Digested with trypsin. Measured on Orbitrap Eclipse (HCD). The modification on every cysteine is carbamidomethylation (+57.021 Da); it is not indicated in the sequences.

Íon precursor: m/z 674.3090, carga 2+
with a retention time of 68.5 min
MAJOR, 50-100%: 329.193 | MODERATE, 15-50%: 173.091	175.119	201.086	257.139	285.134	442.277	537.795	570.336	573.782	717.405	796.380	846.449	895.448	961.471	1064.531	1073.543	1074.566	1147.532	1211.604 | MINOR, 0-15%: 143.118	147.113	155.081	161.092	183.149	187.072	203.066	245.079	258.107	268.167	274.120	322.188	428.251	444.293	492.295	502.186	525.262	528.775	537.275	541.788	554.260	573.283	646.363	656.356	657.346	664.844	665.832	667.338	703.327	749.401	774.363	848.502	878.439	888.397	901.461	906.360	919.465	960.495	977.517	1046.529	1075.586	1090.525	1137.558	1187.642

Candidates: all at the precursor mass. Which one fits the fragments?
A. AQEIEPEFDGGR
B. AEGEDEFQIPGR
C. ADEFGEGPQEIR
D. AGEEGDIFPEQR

(B)
Matched b and y ion counts: 1 for A, 13 for B, 2 for C and 4 for D.

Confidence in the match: 99%
Marked peaks:
175.119  y1
329.193  y3
442.277  y4
570.336  y5
717.405  y6
846.449  y7
961.471  y8
1090.525  y9
1147.532  y10
201.086  b2
258.107  b3
502.186  b5
906.360  b8
173.091  a2
155.081  internal PG
187.072  internal EG
245.079  internal ED
268.167  internal IPG
Likely co-fragmented peptide: SDSYVELSEYR (2+), giving b2 203.066, y4 554.260, y5 667.338, y6 796.380, y7 895.448